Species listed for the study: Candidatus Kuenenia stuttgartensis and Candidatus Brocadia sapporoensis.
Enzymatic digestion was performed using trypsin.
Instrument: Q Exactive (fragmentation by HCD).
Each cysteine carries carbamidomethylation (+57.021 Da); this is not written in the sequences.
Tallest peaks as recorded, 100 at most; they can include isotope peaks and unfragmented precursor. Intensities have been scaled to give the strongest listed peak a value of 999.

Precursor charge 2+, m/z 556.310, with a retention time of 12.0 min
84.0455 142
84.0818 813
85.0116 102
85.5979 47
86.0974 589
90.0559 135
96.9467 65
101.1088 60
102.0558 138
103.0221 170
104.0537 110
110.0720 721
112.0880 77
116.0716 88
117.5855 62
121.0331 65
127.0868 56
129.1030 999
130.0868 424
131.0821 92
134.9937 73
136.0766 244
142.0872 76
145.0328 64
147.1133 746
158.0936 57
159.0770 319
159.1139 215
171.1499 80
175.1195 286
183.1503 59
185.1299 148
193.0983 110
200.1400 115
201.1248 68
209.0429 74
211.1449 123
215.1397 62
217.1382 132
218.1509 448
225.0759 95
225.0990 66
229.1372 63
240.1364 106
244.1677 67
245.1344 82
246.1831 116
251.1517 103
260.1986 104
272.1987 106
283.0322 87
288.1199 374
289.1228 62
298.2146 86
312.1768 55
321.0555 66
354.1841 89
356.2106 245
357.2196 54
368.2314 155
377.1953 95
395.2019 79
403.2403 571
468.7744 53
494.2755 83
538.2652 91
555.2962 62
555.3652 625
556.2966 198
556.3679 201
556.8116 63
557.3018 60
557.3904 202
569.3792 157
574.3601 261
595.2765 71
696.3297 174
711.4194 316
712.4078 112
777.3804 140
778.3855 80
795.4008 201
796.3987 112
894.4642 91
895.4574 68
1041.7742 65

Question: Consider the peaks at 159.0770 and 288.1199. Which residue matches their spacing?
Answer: The distance between the peaks is 129.0429, which fits the residue mass of glutamate (E), 129.0426.

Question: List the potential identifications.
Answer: TGEIHGTVVAK (0.99)

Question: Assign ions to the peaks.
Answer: 147.1133 is y1, 218.1509 is y2, 574.3601 is y6, 711.4194 is y7, 356.2106 is y7^2+, 159.0770 is b2, 288.1199 is b3, 538.2652 is b5, 595.2765 is b6, 696.3297 is b7, 795.4008 is b8, 894.4642 is b9, 129.1030 is y1-18, 130.0868 is y1-17, 200.1400 is y2-18, 201.1248 is y2-17, 777.3804 is b8-18, 131.0821 is a2, 251.1517 is int IH, 395.2019 is int HGTV, 84.0455 is immonium E-18, 84.0818 is immonium K-17, 86.0974 is immonium L/I, 101.1088 is immonium K, 102.0558 is immonium E, 110.0720 is immonium H, 289.1228 is b3 iso1, 778.3855 is b8-18 iso1, 796.3987 is b8 iso1

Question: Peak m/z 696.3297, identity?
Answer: Peak m/z 696.3297 -> b7: the first 7 residues (TGEIHGT), charge 1+.

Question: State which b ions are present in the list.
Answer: b2, b3, b5, b6, b7, b8 and b9.